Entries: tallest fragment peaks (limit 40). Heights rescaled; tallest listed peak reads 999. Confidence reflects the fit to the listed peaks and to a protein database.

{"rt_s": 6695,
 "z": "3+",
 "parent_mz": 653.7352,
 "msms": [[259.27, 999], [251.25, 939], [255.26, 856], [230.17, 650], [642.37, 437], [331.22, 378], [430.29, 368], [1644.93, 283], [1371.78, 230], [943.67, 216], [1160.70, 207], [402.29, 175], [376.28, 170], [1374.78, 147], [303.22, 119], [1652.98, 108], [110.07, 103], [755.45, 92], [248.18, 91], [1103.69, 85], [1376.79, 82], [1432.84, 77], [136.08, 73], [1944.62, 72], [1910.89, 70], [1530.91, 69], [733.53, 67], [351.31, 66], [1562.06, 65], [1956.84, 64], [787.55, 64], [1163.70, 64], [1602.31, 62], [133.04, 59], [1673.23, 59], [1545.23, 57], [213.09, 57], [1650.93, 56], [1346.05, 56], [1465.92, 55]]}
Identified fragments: {"y1": 376.28, "y2": 733.53, "y4": 943.67, "y5": 1103.69, "y8": 1432.84, "b1": 331.22, "b2": 430.29, "b4": 642.37, "b5": 755.45, "a1": 303.22, "a2": 402.29, "Imm-C(cam)": 133.04, "tag ion": 230.17}
Best match: (tmt)-TVPN(deam)LTC(cam)PIK(tmt)K(tmt) (0.98)
PTMs: a TMT 6/10/11-plex tag on the N-terminus, deamidation on N4, carbamidomethylation on C7, a TMT 6/10/11-plex tag on K10 and a TMT 6/10/11-plex tag on K11
Formula: C80[13C]12H158N17[15N]3O23S
Precursor error: -0.3 ppm
Bonds covered: 9 of 10
Protein: MD-2-related lipid-recognition domain-containing protein (MGAL_10B057999, A0A8B6HSA5)
Residues: 320-330
Order not fixed by the main ion series: P8-I9

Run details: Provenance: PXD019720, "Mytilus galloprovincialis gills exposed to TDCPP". This one is from Mytilus galloprovincialis. Conditions of this sample: run type: fraction series; material: gills; mixed conditions: control, solvent control (acetone) and TDCPP 10 µg/L at 7 and 28 days; extract: high pH reversed-phase peptide fraction; fraction: fraction 7. Cleavage enzyme: trypsin. Instrument of acquisition: LTQ Orbitrap Elite.